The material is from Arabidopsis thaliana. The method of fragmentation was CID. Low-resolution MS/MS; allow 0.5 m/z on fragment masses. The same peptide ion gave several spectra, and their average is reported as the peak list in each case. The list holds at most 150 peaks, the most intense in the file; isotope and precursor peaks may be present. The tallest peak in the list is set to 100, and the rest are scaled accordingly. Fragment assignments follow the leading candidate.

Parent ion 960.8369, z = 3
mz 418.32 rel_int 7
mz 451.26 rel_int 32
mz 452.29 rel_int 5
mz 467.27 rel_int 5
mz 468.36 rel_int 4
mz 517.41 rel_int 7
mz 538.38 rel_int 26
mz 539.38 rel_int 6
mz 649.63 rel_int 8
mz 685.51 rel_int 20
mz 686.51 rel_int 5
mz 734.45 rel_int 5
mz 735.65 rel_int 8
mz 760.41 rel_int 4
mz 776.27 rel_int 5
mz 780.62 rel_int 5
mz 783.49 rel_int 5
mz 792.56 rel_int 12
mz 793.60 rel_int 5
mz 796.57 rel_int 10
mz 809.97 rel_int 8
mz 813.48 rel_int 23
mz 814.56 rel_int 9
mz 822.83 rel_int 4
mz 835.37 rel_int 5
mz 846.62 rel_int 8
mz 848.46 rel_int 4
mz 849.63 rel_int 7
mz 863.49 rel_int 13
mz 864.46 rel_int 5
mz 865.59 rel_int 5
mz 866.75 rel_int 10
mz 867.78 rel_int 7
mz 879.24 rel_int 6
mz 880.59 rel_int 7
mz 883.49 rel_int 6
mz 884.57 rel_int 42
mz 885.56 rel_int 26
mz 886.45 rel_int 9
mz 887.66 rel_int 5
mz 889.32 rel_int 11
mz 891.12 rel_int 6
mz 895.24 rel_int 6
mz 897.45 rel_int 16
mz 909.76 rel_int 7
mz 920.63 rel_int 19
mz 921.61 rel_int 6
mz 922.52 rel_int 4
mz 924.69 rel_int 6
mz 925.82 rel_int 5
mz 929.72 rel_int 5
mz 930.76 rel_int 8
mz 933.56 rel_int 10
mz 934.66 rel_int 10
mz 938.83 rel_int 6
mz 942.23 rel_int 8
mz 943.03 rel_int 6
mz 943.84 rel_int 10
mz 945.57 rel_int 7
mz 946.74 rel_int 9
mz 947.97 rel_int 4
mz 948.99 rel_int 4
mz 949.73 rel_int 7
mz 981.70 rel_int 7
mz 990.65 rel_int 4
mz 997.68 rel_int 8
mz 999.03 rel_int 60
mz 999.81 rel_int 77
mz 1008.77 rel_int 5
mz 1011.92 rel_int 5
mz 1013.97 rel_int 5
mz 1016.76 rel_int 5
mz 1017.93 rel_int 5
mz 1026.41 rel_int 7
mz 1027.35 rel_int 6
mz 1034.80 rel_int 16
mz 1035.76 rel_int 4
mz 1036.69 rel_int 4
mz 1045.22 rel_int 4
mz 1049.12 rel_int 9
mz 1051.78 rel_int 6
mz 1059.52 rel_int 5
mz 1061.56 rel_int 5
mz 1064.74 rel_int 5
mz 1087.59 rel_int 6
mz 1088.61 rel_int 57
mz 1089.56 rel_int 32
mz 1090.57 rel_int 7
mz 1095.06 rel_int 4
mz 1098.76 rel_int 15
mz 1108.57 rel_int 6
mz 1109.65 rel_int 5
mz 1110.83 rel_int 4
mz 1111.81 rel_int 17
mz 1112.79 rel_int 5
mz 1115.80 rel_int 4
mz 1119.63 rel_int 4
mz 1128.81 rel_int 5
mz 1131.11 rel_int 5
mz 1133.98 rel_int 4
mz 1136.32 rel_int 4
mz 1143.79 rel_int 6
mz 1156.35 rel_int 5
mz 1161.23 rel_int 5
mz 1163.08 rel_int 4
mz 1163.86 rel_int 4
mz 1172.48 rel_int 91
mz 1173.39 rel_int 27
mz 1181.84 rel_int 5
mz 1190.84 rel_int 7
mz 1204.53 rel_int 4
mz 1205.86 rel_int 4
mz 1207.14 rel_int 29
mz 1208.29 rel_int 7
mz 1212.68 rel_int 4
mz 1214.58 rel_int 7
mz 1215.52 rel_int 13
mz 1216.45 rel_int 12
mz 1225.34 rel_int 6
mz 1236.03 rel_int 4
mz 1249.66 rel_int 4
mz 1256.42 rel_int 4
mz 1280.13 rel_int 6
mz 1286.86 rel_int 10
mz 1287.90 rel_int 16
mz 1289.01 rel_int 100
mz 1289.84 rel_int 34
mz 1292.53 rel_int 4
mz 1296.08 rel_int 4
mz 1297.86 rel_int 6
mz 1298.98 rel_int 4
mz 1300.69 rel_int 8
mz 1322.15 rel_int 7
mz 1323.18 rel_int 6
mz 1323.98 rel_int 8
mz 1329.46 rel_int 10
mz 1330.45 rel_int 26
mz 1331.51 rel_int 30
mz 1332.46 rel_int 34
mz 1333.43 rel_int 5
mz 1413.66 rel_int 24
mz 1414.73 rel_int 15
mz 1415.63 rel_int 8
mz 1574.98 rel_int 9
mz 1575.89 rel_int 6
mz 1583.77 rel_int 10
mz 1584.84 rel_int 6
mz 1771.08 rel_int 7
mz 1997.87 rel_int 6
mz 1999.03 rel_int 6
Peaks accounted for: 451.26 y1; 452.29 y1 iso1; 538.38 y2; 539.38 y2 iso1; 649.63 y8(2+); 685.51 y3; 686.51 y3 iso1; 734.45 y10(2+); 792.56 b11(2+); 796.57 y4-NH3; 813.48 y4; 814.56 y4 iso1; 884.57 y5; 897.45 y13(2+); 933.56 b13-H2O(2+); 997.68 y6; 999.03 b14(2+); 1034.80 b15(2+); 1088.61 b6; 1089.56 b6 iso1; 1098.76 b16(2+); 1111.81 y7; 1112.79 y7 iso1; 1172.48 b17(2+); 1215.52 b18(2+); 1297.86 y8; 1298.98 y8 iso1; 1300.69 b8; 1413.66 b9; 1414.73 b9 iso1; 1583.77 b11; 1584.84 b11 iso1
Proposed peptide: [iTRAQ8plex]-YC[Carbamidomethyl]FANQPDIGLWNIAQFSK[iTRAQ8plex] 99%
Mods: an iTRAQ 8-plex tag on the N-terminus, carbamidomethylation on C2 and an iTRAQ 8-plex tag on K19
Elemental formula: C119[13C]14H198N32[15N]2O35S
Theoretical neutral mass: 2879.4890 Da
Intensity explained: 37%